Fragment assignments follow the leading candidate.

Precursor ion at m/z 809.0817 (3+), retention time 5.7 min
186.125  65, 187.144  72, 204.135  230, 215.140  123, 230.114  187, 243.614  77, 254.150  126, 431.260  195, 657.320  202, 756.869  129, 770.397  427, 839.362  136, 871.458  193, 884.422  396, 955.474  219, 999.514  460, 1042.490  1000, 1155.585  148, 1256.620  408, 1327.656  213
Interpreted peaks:
204.135  y2
431.260  y4
884.422  y8
955.474  y9
1042.490  y10
1155.585  y11
1256.620  y12
1327.656  y13
657.320  b6
770.397  b7
871.458  b8
999.514  b9
186.125  a2
187.144  int IT-28
215.140  int IT
230.114  int TQ
Ranking:
1. (cam)-VGGKEEITQVATISANSDHNIGK (0.75)
2. other (0.25)
Observed mass: 2424.223 Da

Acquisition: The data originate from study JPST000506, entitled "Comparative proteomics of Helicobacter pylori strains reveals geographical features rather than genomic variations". Experimental condition: organism: Helicobacter pylori. Peptides were generated by digestion with trypsin.